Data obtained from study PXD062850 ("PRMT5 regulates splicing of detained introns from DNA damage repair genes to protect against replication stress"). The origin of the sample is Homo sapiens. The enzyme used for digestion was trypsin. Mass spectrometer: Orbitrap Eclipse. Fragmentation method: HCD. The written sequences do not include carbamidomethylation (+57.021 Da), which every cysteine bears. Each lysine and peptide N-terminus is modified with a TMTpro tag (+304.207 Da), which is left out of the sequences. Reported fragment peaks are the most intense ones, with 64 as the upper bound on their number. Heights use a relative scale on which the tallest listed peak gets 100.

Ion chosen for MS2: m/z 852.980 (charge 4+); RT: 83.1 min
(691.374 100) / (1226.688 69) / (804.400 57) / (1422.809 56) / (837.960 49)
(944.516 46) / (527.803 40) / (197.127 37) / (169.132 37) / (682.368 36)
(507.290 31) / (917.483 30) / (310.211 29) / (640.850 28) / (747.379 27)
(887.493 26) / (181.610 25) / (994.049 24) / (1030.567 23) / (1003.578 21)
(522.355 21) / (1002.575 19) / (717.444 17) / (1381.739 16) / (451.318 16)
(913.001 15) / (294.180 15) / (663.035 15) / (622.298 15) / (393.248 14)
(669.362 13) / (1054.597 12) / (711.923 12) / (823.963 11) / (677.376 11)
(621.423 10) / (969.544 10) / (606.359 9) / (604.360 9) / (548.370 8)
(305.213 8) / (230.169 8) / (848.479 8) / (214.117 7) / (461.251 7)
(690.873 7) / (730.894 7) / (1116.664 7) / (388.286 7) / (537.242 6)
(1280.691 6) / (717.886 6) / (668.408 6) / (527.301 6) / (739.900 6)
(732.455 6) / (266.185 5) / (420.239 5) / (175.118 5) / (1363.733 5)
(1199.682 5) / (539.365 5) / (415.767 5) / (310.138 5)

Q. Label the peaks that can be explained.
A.
  175.12 y1
  537.24 y5
  747.38 y7
  804.40 y8
  917.48 y9
  1030.57 y10
  1226.69 y12
  1422.81 y14
  420.24 b1
  622.30 b3
  1054.60 b4
  527.80 b4++
  1280.69 b6
  640.85 b6++
  1381.74 b7
  691.37 b7++
  739.90 b8++
  837.96 b10++
  887.49 b11++
  944.52 b12++
  994.05 b13++
  1363.73 b7-H2O
  682.37 b7-H2O++
  730.89 b8-H2O++
  848.48 prec-H2O++++
  169.13 internal-PV-CO
  197.13 internal-PV
  214.12 internal-VN
  294.18 internal-PPV
  310.21 internal-PVL
  393.25 internal-PPVV
  507.29 internal-PPVVN
  606.36 internal-PPVVNV
  305.21 tag ion

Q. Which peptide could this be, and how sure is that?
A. DSDKPETPPVVNVPVPVLIGPISGMSR (very strong, 99%)